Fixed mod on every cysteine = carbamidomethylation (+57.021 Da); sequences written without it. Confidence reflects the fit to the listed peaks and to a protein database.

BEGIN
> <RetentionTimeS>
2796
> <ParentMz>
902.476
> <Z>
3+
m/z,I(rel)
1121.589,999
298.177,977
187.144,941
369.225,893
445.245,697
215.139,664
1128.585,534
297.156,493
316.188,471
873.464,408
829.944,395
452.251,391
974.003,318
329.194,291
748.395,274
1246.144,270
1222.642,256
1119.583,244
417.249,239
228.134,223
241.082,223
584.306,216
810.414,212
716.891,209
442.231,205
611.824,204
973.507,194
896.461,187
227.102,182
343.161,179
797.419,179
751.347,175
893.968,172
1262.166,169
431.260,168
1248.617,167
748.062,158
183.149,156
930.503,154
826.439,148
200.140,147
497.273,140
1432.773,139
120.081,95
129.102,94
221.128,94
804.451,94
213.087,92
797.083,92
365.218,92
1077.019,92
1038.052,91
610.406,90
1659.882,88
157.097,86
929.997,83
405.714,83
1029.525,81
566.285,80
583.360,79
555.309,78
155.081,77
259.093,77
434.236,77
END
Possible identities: {"TLTFPAQSLSPEPLPQEEEKLPPR picked at isotope +1": "80%", "TLTFPAQ[Deamidated]SLSPEPLPQEEEKLPPR": "10%"}
Source protein: Amyloid beta precursor protein binding family B member 1 (APBB1, O00213) | Organism: Homo sapiens | Measured neutral mass: 2704.406 Da (M+1 peak)
What each peak is (best match): y3 (369.225), y5 (610.406), y10 (1222.642), y10++ (611.824), y12 (1432.773), y12++ (716.891), y14++ (829.944), y15++ (873.464), y16++ (929.997), y17++ (973.507), y20++ (1121.589), y21+++ (797.083), b2 (215.139), b3 (316.188), b3-H2O (298.177), b4-H2O (445.245), b10-NH3 (1029.525), a2 (187.144), parent-NH3+++ (896.461), int. PE (227.102), int. EE-H2O (241.082), int. EE (259.093), int. PAQ (297.156), int. PAQSL (497.273), int. PAQSLS (584.306), imm F (120.081), y21+++ iso1 (797.419), y16++ iso1 (930.503), y17++ iso1 (974.003)

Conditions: The biological material was derived from Homo sapiens. Fragmentation method: HCD.